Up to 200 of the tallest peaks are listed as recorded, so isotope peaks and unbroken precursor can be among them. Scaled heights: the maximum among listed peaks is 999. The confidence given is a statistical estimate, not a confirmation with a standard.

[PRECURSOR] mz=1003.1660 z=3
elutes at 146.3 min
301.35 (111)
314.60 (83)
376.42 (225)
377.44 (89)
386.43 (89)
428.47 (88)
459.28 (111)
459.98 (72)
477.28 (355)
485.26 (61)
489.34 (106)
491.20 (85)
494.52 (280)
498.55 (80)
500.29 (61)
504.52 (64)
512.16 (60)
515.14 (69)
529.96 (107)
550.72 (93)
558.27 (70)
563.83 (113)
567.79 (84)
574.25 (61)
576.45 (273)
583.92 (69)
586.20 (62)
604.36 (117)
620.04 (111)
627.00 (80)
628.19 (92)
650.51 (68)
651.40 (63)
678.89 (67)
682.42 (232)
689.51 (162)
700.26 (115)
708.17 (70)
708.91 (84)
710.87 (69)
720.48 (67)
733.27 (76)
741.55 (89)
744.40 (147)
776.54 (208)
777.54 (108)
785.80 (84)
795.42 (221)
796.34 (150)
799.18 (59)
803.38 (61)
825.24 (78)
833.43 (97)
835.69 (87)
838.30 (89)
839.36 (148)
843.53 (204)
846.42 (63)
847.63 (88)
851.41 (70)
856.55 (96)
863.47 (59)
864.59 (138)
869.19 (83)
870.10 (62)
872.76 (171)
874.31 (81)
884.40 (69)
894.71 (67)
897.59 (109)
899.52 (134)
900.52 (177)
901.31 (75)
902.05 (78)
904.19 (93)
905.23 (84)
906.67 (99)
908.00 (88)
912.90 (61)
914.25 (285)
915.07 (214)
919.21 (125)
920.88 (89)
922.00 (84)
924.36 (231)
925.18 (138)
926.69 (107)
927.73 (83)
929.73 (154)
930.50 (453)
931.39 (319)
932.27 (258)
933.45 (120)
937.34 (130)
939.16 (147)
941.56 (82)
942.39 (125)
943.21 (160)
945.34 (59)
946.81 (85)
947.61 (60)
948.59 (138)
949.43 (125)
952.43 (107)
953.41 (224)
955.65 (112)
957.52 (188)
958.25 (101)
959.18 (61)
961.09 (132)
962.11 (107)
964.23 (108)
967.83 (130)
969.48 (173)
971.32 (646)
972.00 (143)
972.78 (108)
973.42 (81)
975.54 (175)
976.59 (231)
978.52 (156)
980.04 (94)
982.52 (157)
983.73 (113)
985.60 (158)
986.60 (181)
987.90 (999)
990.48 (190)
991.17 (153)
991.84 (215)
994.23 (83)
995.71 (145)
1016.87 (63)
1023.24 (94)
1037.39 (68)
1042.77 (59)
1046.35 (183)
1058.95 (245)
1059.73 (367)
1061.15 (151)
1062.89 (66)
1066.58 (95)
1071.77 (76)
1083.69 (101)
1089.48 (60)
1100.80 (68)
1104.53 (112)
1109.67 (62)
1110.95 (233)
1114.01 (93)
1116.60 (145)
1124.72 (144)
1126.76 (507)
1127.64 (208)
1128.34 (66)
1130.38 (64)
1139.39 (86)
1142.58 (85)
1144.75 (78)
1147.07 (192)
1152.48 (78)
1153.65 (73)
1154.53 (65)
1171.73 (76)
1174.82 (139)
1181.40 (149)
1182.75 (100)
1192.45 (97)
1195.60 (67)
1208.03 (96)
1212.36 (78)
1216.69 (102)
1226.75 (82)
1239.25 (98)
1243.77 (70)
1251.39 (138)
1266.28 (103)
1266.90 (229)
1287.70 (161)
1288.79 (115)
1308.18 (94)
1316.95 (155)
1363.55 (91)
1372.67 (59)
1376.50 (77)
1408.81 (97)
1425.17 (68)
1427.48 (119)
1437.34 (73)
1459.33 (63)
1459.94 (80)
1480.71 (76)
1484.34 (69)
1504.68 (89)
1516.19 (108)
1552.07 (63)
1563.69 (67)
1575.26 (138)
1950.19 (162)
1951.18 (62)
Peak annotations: none
Interpretation: no peptide assigned
Measured neutral mass: 3006.476 Da

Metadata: Species sampled: Paratrimastix pyriformis. Experimental condition: material: cells; tmt channels: differential centrifugation subcellular fractions (LOPIT). The sample was digested using trypsin. How were the spectra acquired? On Orbitrap Fusion, using CID. Fragments were measured at unit resolution, so match them within 0.5 m/z.